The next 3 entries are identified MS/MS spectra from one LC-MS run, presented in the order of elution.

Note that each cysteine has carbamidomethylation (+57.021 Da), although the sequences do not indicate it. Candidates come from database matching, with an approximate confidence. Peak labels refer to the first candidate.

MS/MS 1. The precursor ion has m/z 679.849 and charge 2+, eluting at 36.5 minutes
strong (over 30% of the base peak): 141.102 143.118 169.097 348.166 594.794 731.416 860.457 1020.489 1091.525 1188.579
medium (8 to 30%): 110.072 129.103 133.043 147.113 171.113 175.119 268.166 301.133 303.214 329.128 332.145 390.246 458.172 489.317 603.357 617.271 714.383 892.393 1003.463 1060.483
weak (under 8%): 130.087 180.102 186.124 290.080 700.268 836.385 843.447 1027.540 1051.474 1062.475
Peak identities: y1 (147.113), y2 (303.214), y3 (390.246), y4 (489.317), y5 (603.357), y6 (731.416), y7 (860.457), y8 (1020.489), y9 (1091.525), y10 (1188.579), y10(2+) (594.794), b2 (171.113), b3 (268.166), y1-18 (129.103), y1-17 (130.087), y6-17 (714.383), y8-17 (1003.463), a2 (143.118), int PA-28 (141.102), int PA (169.097), int CE (290.080), int PAC (329.128), int PACE (458.172), int PACEQN (700.268), Imm-C(cam) (133.043)
Top candidate: GIPACEQNVSRK (99%)

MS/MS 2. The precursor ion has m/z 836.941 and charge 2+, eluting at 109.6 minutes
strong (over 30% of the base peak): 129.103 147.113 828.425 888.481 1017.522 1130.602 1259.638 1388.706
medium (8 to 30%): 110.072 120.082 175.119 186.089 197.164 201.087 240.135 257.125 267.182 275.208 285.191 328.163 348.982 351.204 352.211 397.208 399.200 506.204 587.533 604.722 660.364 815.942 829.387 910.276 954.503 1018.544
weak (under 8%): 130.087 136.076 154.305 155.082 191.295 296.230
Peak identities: y1 (147.113), y2 (275.208), y5 (660.364), y7 (888.481), y8 (1017.522), y9 (1130.602), y10 (1259.638), y11 (1388.706), b2 (285.191), y1-18 (129.103), y1-17 (130.087), b2-18 (267.182), b3-17 (397.208), precursor-17(2+) (828.425), int QQ (257.125)
Top candidate: (carb)-KLEELELDEQQKK (99%)

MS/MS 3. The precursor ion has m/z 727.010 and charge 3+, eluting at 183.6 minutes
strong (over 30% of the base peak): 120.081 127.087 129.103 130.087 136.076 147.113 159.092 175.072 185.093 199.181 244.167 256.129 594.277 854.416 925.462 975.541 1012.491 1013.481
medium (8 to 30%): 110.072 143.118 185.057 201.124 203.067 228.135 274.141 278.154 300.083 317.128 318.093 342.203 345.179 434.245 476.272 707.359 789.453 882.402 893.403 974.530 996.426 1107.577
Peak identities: y1 (147.113), y2 (278.154), y4 (434.245), y5 (594.277), y6 (707.359), y7 (854.416), y8 (925.462), y9 (1012.491), b2 (203.067), b3 (318.093), b8 (882.402), b9 (996.426), y1-18 (129.103), y1-17 (130.087), b2-18 (185.057), b3-18 (300.083), b16-17(2+) (893.403), a2 (175.072), int LS (201.124), int VQ (228.135), int CGV (317.128), Imm-H (110.072), Imm-F (120.081)
Top candidate: DSDLSHVQNK(carb)SAFLCGVMK (90%)

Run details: Biological source: Homo sapiens. Cleaved with trypsin. How were the ions fragmented? By HCD.